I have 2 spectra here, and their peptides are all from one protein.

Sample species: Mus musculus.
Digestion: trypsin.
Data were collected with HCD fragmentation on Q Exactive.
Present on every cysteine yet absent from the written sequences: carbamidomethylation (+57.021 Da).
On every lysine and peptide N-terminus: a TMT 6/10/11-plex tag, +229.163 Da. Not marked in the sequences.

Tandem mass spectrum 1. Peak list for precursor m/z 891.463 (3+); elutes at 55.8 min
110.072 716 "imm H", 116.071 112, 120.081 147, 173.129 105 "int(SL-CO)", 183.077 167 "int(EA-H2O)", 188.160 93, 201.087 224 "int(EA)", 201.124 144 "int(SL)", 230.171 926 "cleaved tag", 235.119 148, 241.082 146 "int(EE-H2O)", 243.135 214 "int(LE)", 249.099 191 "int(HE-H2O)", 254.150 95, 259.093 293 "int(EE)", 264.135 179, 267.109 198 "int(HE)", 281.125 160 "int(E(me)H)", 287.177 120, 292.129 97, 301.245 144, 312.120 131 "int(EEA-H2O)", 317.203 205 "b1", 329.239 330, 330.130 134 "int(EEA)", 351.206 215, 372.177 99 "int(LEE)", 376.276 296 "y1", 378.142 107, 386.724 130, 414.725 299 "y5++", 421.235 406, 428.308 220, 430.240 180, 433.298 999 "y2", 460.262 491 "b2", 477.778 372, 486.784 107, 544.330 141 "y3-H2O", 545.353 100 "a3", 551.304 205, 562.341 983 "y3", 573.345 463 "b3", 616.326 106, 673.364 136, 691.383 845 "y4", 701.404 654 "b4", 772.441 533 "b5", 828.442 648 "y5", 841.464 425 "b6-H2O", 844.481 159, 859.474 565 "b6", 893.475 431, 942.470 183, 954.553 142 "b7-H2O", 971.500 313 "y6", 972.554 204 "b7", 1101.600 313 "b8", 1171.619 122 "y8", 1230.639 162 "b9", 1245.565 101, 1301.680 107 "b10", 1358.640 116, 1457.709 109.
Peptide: SE(me)LQASLEEAEASLE(me)HEEGK (90%)

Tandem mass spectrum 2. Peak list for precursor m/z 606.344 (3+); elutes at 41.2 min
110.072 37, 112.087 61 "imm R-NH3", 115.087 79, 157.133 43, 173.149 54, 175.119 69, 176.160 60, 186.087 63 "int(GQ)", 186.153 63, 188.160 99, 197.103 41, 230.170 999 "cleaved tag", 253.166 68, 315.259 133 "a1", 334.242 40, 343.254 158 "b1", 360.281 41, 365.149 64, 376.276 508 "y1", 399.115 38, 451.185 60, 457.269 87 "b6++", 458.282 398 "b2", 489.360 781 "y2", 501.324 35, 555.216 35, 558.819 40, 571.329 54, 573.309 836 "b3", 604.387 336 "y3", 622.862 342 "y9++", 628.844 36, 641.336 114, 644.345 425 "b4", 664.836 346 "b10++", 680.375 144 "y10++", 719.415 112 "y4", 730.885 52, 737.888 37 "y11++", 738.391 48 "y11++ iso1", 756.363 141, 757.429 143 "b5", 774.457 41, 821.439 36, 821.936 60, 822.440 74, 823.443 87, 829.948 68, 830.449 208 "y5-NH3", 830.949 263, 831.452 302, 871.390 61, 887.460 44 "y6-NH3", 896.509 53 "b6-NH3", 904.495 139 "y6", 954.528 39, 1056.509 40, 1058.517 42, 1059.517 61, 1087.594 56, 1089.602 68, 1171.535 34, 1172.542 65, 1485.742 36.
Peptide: LDDALRGQDDLK (99%)

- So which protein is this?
  Myosin-4 (Myh4, Q5SX39).